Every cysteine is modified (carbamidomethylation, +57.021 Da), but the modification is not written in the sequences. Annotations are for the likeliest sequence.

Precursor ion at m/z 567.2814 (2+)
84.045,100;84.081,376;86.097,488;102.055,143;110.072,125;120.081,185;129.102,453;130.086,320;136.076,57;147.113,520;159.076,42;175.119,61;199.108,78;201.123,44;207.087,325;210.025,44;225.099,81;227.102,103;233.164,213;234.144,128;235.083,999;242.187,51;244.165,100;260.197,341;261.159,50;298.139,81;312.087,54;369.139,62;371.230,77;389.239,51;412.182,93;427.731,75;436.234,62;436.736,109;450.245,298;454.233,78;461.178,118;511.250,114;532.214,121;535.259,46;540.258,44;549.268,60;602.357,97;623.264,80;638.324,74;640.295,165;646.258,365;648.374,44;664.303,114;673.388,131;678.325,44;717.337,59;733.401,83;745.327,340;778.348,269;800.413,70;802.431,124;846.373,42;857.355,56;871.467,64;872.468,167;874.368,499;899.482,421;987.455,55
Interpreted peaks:
147.113	y1 +K
260.197	y2 +I
389.239	y3 +E
602.357	y5 +NV
673.388	y6 +A
802.431	y7 +E
899.482	y8 +P
450.245	y8^2
235.083	b2 +N[-17.0265]H
461.178	b4 +PE
532.214	b5 +A
646.258	b6 +N
745.327	b7 +V
874.368	b8 +E
987.455	b9 +I
129.102	y1-H2O
130.086	y1-NH3
242.187	y2-H2O
371.230	y3-H2O
207.087	a2
846.373	a8
199.108	PE-CO internal
227.102	PE internal
298.139	PEA internal
412.182	PEAN internal
511.250	PEANV internal
640.295	PEANVE internal
84.045	imm E-H2O
84.081	imm K-NH3
86.097	imm L/I
102.055	imm E
110.072	imm H
Putative peptide: N[-17.0265]HPEANVEIK - 75%

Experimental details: The analysed material came from Segatella baroniae B14. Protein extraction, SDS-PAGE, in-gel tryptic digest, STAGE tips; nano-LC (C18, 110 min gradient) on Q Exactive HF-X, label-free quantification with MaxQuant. Sample conditions: strain: B14; material: cells; medium: M2-B. For digestion, trypsin was used. Ions fragmented via HCD.